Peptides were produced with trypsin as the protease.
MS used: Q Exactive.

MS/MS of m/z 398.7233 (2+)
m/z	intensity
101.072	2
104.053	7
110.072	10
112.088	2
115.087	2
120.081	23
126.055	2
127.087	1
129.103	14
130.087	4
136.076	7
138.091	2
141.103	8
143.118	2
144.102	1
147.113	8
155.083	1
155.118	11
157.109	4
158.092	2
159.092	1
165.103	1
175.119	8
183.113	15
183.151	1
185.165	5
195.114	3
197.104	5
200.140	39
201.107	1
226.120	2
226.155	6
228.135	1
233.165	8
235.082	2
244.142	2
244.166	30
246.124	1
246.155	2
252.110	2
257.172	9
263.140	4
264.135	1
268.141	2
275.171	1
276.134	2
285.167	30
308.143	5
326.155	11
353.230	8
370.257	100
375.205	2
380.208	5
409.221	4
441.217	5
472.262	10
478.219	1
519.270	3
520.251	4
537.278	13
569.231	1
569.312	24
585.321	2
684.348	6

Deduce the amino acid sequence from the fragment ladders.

Precursor m/z 398.7233 at 2+ works out to 795.432 Da neutral mass.

y series, read from the C-terminus, beginning at water plus a proton (19.018):
y1 147.113: +128.095 = K
y2 244.166: +97.053 = P
y3 375.205: +131.039 = M
y4 472.262: +97.057 = P
y5 569.312: +97.050 = P
What remains between the final y ion and the whole peptide (MH+)? 227.13 = a gap that may be A + R, or L/I + N, or Q + V (this step gives no order)

That gives <227.13>PPMPK; these steps do not settle the rest.

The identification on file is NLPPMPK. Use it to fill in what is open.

227.13: NL, 227.127 by calculation
Total: 795.431 Da calculated, 795.432 Da from the precursor.

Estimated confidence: confident, 99%
Peak annotations: 147.113: y1, 244.166: y2, 375.205: y3, 472.262: y4, 569.312: y5, 228.135: b2, 129.103: y1-H2O, 130.087: y1-NH3, 226.155: y2-H2O, 200.140: a2, 326.155: internal PPM, 104.053: imm. M